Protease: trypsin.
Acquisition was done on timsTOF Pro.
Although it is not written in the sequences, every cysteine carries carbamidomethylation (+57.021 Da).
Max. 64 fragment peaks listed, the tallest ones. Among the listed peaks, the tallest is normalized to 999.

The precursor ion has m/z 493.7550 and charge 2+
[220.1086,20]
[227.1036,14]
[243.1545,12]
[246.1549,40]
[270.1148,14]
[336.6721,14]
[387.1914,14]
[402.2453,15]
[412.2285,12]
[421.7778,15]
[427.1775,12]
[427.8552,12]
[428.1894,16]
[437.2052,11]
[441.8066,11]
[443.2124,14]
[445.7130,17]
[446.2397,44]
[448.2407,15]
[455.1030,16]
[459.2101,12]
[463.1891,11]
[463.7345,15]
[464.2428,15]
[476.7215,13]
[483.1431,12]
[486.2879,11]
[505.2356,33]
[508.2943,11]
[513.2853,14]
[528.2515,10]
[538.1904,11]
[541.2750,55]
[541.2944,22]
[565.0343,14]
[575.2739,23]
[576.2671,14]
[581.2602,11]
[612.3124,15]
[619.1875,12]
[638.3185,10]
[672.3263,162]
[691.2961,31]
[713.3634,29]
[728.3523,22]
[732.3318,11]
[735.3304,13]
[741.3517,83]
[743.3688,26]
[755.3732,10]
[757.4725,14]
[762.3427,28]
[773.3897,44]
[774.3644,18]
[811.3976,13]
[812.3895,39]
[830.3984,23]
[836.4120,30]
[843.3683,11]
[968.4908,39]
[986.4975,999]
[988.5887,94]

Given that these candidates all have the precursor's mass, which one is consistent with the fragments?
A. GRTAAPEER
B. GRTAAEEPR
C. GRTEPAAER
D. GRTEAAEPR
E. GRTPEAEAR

E (GRTPEAEAR). Tally of matched b and y ions: 5 for A, 5 for B, 8 for C, 5 for D and 12 for E.

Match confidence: 99%
What each peak is: 246.15 is y2 | 336.67 is y6++ | 387.19 is y7++ | 412.23 is b4 | 446.24 is y4 | 541.28 is b5 | 575.27 is y5 | 612.31 is b6 | 672.33 is y6 | 741.35 is b7 | 755.37 is y7-H2O | 773.39 is y7 | 812.39 is b8 | 986.50 is parent